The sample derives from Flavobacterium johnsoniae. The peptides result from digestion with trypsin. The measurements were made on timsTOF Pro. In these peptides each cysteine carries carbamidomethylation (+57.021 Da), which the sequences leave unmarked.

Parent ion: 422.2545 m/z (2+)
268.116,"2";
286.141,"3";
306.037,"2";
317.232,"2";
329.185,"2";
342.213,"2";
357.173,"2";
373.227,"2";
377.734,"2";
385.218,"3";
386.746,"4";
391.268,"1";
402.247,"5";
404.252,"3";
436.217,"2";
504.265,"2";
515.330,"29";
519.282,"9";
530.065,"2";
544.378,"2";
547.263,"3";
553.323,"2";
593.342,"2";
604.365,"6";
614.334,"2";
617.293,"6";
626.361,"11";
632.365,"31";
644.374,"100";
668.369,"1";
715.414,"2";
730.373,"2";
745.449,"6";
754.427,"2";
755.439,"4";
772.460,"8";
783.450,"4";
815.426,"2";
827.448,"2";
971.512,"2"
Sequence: AKELNLR, 99%
PTMs: none; Mass error: -3.5 ppm; Explained intensity: 59%; Cleavages seen: 4 of 6; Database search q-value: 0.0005
What each peak is: 402.247 -> y3 +NLR, 515.330 -> y4 +L, 644.374 -> y5 +E, 772.460 -> y6 +K, 329.185 -> b3 +AKE, 385.218 -> y3-NH3, 626.361 -> y5-H2O, 755.439 -> y6-NH3, 377.734 -> y6-H2O++